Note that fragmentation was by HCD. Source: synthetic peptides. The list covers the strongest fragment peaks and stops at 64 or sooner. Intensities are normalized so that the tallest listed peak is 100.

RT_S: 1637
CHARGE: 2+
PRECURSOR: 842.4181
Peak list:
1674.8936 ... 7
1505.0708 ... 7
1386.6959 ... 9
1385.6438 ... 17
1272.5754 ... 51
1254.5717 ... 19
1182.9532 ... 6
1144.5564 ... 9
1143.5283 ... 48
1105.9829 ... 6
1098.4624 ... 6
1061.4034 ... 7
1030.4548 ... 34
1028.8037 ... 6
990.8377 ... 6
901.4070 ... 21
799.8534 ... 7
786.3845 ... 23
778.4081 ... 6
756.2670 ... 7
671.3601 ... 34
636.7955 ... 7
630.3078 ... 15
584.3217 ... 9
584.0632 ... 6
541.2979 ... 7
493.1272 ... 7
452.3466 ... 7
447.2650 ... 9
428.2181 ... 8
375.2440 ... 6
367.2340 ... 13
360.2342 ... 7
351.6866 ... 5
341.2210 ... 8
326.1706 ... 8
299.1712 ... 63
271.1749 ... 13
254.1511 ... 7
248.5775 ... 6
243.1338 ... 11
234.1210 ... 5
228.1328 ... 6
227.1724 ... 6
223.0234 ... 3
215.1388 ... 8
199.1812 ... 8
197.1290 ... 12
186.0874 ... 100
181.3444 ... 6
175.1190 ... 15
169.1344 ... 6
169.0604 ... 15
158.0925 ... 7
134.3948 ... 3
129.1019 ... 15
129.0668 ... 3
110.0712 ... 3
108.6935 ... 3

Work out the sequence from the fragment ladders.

Neutral precursor mass: 1682.822 Da, from m/z 842.4181 at charge 2+.

y ions read from the C-terminal end; the starting point is water plus a proton (19.018):
y1 175.1190: +156.1012 = R
y3 360.2342: +185.1152 = a gap that may be G + K (this step gives no order)
y4 447.2650: +87.0308 = S
y5 584.3217: +137.0567 = H
y6 671.3601: +87.0384 = S
y7 786.3845: +115.0244 = D
y8 901.4070: +115.0225 = D
y9 1030.4548: +129.0478 = E
y10 1143.5283: +113.0735 = L/I
y11 1272.5754: +129.0471 = E
y12 1385.6438: +113.0684 = L/I
Last y ion to MH+: 298.19 = an unassigned stretch

b series, read from the N-terminus, beginning at a proton (1.007):
b2 186.0874: +185.0801 = a gap that may be A + N, or G + Q (this step gives no order)
b3 299.1712: +113.0838 = L/I
b5 541.2979: +242.1267 = a gap that may be E + L/I, or K + N (this step gives no order)

Together the steps give <gap 185.0801>LLELEDDSHS<gap 185.1152>R, with each open stretch written as its mass. Mass does not tell L from I, so L stands for either.

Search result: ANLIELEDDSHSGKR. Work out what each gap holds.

185.0801 = AN (calculated 185.080)
185.1152 = GK (calculated 185.116)
Its calculated mass is 1682.822 Da, and the precursor gives 1682.822.

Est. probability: 99%
Peak annotations:
| m/z | ion |
|---|---|
| 110.0712 | H immonium |
| 158.0925 | a2 |
| 169.0604 | b2-NH3 |
| 175.1190 | y1 |
| 186.0874 | b2 |
| 215.1388 | internal-IE-CO |
| 228.1328 | internal-NL |
| 243.1338 | internal-IE |
| 271.1749 | a3 |
| 299.1712 | b3 |
| 360.2342 | y3 |
| 447.2650 | y4 |
| 541.2979 | b5 |
| 584.3217 | y5 |
| 636.7955 | y11++ |
| 671.3601 | y6 |
| 786.3845 | y7 |
| 901.4070 | y8 |
| 1030.4548 | y9 |
| 1143.5283 | y10 |
| 1254.5717 | y11-H2O |
| 1272.5754 | y11 |
| 1385.6438 | y12 |